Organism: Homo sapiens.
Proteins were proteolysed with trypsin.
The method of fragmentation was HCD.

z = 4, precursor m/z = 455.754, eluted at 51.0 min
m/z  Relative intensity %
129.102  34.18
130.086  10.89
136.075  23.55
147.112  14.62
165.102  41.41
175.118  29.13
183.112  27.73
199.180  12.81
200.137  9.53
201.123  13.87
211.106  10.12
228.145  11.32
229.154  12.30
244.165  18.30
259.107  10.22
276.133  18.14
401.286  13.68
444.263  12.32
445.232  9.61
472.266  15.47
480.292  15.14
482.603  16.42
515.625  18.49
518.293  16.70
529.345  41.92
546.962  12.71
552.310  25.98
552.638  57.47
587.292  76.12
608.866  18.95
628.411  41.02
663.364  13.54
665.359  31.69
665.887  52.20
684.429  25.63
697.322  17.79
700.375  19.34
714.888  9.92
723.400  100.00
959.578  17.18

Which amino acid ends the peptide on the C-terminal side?
It is arginine (R).

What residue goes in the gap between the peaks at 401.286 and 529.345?
Subtraction gives 128.059, which matches the residue mass of glutamine (Q) (128.059).

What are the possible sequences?
FQVN(+0.98)NTRPPHVQLLR 95%

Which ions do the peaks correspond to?
175.12: y1; 259.11: b2-17; 276.13: b2; 401.29: y3; 444.26: y11^3; 480.29: y8^2; 482.60: y12^3; 515.63: y13^3; 529.35: y4; 608.87: y10^2; 628.41: y5; 665.89: y11^2; 714.89: y12-17^2; 723.40: y12^2; 959.58: y8

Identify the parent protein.
Alpha-L-iduronidase (IDUA, P35475), residues 369 to 383.

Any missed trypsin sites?
No, none.